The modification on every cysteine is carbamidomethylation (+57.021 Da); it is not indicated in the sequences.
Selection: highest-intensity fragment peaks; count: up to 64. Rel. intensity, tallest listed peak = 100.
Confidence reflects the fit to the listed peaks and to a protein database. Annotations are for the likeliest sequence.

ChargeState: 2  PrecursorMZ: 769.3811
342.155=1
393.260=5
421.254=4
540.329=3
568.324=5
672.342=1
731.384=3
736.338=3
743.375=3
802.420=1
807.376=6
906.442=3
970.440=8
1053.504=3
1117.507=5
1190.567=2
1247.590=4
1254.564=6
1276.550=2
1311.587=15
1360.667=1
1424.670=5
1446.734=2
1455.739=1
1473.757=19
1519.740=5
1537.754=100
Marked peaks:
prec: 1537.754
y11: 1311.587
y8: 970.440
y10: 1254.564
y7: 807.376
y12: 1424.670
y9: 1117.507
a4: 393.260
b5: 568.324
y11-CH4SO: 1247.590
b4: 421.254
b6: 731.384
y8-CH4SO: 906.442
y6: 736.338
y9-CH4SO: 1053.504
a5: 540.329
y7-CH4SO: 743.375
y10-CH4SO: 1190.567
y12-CH4SO: 1360.667
int GHF: 342.155
b7: 802.420
y6-CH4SO: 672.342
Sequence: IIGHFYASQM[+15.9949]AQR
How sure: 0.99
Not ruled out: none in contention
Modifications: oxidation on M10
Molecular formula: C68H104N20O19S
Monoisotopic mass: 1536.7507 Da
Intensity explained: 87%
Observed mass: 1536.748 Da

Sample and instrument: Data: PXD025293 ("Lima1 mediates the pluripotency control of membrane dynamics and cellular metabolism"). The specimen is from Mus musculus. Experimental condition: treatment: proximity-dependent biotinylation of Lima1 interactors; extract: anti-biotin antibody enrichment of biotinylated peptides. The proteins underwent trypsin digestion. Recorded on timsTOF Pro. The software merged each recognised isotope cluster into one peak at charge 1.